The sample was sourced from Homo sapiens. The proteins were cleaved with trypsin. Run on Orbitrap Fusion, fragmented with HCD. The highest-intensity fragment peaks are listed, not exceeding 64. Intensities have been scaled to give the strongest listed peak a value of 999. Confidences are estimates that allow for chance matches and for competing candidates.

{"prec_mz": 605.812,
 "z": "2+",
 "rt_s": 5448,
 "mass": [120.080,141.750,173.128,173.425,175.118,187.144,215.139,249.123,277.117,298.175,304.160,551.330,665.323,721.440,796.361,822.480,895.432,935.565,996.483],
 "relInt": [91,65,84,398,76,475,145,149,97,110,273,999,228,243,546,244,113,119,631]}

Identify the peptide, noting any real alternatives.
TLTVMFVDER (prob. 0.99)

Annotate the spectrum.
| m/z | ion |
|---|---|
| 120.080 | immonium F |
| 175.118 | y1+ |
| 187.144 | a2+ |
| 215.139 | b2+ |
| 298.175 | b3-H2O+ |
| 304.160 | y2+ |
| 665.323 | y5+ |
| 796.361 | y6+ |
| 895.432 | y7+ |
| 996.483 | y8+ |

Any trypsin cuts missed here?
None were missed.